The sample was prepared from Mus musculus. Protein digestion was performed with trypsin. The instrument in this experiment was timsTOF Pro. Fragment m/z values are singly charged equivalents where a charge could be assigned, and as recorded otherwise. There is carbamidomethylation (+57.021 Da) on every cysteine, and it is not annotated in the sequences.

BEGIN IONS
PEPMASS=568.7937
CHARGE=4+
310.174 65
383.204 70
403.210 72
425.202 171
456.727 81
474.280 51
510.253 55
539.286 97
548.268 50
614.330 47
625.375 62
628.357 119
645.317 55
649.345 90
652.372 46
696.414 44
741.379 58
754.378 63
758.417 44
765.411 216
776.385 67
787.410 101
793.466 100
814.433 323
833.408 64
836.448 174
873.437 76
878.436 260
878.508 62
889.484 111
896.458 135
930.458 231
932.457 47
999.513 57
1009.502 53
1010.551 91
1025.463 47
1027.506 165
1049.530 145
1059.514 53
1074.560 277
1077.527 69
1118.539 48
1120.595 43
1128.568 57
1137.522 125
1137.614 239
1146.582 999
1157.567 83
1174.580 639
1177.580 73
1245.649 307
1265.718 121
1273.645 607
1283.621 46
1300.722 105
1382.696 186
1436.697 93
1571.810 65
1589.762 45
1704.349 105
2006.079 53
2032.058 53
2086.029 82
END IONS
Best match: PPAHVFHSGPFVYANILDYK
Estimated confidence: very high, 99%
Elemental formula: C110H154N26O27
Intensity explained: 52%
Backbone bonds with an ion: 11 of 19
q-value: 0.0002
Stretches of unproven order: P1-H4, V5-F6, H7-S8, N15-L17, Y19-K20
What each peak is: 310.174 [y2]; 425.202 [y3]; 765.411 [y6]; 836.448 [y7]; 999.513 [y8]; 1245.649 [y10]; 403.210 [b4]; 649.345 [b6]; 873.437 [b8]; 930.458 [b9]; 1027.506 [b10]; 1174.580 [b11]; 1273.645 [b12]; 1436.697 [b13]; 754.378 [b14^2+]; 614.330 [y10-H2O^2+]; 1382.696 [y12-NH3]; 456.727 [b9-H2O^2+]; 1009.502 [b10-H2O]; 1146.582 [a11]